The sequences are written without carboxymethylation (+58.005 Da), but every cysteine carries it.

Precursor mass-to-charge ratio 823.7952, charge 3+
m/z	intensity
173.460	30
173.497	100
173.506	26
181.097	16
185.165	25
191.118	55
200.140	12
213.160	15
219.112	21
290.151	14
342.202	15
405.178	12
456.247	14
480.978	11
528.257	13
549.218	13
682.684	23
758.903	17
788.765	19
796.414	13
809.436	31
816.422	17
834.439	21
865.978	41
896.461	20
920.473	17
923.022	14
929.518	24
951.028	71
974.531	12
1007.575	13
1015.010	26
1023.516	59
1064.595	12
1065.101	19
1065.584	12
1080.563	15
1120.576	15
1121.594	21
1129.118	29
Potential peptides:
- IVENLGILTGPQLFSLNKDELR (0.90)
Elemental formula: C111H185N29O34
Error: -0.0 ppm
Explained intensity: 33%
Backbone bonds with an ion: 8 of 21
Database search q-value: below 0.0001
Observed mass: 2468.364 Da
Order not fixed by the main ion series: I1-V2, G6-I7, T9-L13, S15-R22
Interpreted peaks: 974.531 = y8, 1121.594 = y9, 809.436 = y14^2, 865.978 = y15^2, 951.028 = y17^2, 1007.575 = y18^2, 1064.595 = y19^2, 1129.118 = y20^2, 213.160 = b2, 342.202 = b3, 456.247 = b4, 185.165 = a2, 1065.101 = y19^2 M+1

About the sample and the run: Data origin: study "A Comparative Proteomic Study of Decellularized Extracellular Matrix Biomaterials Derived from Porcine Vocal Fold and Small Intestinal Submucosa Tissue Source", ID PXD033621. The analysed material came from Sus scrofa. Conditions of this sample: material: vocal fold; treatment: native (not decellularized). The digesting enzyme was trypsin. Instrument | Orbitrap Fusion.